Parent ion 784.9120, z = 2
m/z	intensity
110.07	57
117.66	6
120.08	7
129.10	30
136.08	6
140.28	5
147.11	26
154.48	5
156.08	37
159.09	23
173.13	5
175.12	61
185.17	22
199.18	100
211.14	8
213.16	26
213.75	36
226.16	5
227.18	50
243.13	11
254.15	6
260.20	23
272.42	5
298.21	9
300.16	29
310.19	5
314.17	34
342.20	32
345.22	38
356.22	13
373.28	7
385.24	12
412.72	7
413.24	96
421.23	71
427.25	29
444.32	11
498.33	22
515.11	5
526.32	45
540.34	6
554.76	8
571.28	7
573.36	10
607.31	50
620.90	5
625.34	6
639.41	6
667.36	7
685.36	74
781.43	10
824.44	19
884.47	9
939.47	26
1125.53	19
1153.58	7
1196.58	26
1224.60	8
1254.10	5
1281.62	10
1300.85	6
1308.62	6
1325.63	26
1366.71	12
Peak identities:
- 159.09: imm W
- 175.12: y1
- 199.18: a2
- 227.18: b2
- 243.13: int IE
- 300.16: int EGI
- 314.17: int IEA
- 345.22: y3
- 356.22: b3
- 412.72: y7-NH3^2+
- 421.23: y7^2+
- 427.25: b4
- 571.28: y5-NH3
- 607.31: y10^2+
- 685.36: y6
- 824.44: y7-NH3
- 884.47: b7
- 939.47: y8-NH3
- 1125.53: y9-NH3
- 1196.58: y10-NH3
- 1224.60: b10
- 1281.62: b11
- 1325.63: y11-NH3
Proposed peptides: {"IIEAWDRPNEGIR": "confident, 99%"}
Chemical formula: C69H109N21O21; Calculated mass: 1567.8107 Da; Precursor mass error: -0.8 ppm; Share of listed intensity explained: 53%; Bonds covered: 8 of 12; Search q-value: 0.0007; Protein match: Vacuolar protein 8 (VAC8, P39968); Measured neutral mass: 1567.809 Da

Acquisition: The sample under study is from Saccharomyces cerevisiae. Baker's yeast strains (wild type, RPN4 deletion, and reduced-proteasome PRE1 promoter mutant) were exposed briefly to ethanol. The proteomes were compared to see how the ubiquitin-proteasome system and Rpn4 shape the ethanol stress response. Experimental condition: medium: YPD. The digestion used trypsin. Instrument of acquisition: Q Exactive HF.